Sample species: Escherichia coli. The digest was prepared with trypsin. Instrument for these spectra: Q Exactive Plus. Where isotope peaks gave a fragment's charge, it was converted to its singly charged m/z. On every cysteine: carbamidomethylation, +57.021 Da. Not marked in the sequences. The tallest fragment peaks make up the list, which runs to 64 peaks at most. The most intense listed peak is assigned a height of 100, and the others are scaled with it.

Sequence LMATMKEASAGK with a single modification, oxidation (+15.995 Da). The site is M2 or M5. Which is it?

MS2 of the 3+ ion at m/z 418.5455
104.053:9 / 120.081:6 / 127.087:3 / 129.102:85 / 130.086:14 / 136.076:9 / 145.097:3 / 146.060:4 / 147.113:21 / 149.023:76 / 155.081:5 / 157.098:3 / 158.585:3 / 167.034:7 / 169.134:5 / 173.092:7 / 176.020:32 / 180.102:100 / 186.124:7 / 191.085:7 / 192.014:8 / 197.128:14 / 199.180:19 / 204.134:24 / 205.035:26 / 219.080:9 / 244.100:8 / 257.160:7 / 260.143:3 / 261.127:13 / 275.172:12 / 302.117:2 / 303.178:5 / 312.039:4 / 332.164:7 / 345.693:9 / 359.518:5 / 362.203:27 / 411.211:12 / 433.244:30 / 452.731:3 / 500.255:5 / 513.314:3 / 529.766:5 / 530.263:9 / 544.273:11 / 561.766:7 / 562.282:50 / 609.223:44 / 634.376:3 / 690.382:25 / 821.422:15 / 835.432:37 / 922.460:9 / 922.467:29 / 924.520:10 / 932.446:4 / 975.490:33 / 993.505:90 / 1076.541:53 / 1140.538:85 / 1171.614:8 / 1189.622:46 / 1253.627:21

M2 fits y_8 at 821.422, y_9 at 922.467 and y_10 at 993.505; the alternative, M5, fails to. Site = M2; peptide = LM(ox)ATMKEASAGK.

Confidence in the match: 99%
Assigned peaks:
104.053 → immonium M
129.102 → y_1-H2O
130.086 → y_1-NH3
147.113 → y_1
173.092 → y_4-NH3^2
186.124 → y_2-H2O
191.085 → internal-M(ox)A-CO
197.128 → b_2-CH4SO
204.134 → y_2
219.080 → internal-M(ox)A
257.160 → y_3-H2O
260.143 → internal-MK
261.127 → b_2
275.172 → y_3
332.164 → b_3
345.693 → y_7^2
362.203 → y_4
411.211 → y_8^2
433.244 → y_5
452.731 → y_9-H2O^2
500.255 → b_5-CH4SO
544.273 → y_6-H2O
561.766 → y_11-H2O^2
562.282 → y_6
690.382 → y_7
821.422 → y_8
922.467 → y_9
975.490 → y_10-H2O
993.505 → y_10
1076.541 → y_11-CH4SO
1140.538 → y_11
1253.627 → prec